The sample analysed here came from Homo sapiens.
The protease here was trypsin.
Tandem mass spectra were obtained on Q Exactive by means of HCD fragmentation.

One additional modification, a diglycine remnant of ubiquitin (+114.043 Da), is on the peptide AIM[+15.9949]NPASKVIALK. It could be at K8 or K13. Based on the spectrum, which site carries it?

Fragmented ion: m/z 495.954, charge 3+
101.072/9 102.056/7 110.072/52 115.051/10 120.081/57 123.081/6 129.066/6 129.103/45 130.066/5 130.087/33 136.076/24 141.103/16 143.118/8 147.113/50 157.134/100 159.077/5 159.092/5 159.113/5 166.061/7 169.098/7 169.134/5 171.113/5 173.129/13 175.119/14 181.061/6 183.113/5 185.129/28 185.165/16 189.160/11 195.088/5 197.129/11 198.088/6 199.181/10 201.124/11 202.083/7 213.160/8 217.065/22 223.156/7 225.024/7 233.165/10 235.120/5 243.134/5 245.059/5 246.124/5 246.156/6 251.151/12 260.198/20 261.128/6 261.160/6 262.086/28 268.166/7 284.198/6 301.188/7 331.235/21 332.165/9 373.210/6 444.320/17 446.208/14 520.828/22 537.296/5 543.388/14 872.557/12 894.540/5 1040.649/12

The site of modification is K8; the peptide is AIM[+15.9949]NPASK[+114.0429]VIALK. The site that agrees with y1 at 147.113, y2 at 260.198 and y3 at 331.235 is K8 and not K13.

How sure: 99%
Peak labels: 129.103: y1-H2O | 130.087: y1-NH3 | 147.113: y1 | 157.134: a2 | 185.129: b2 | 260.198: y2 | 268.166: b3-CH4SO | 284.198: int VIA | 331.235: y3 | 332.165: b3 | 444.320: y4 | 446.208: b4 | 520.828: y9++ | 543.388: y5 | 872.557: y7 | 1040.649: y9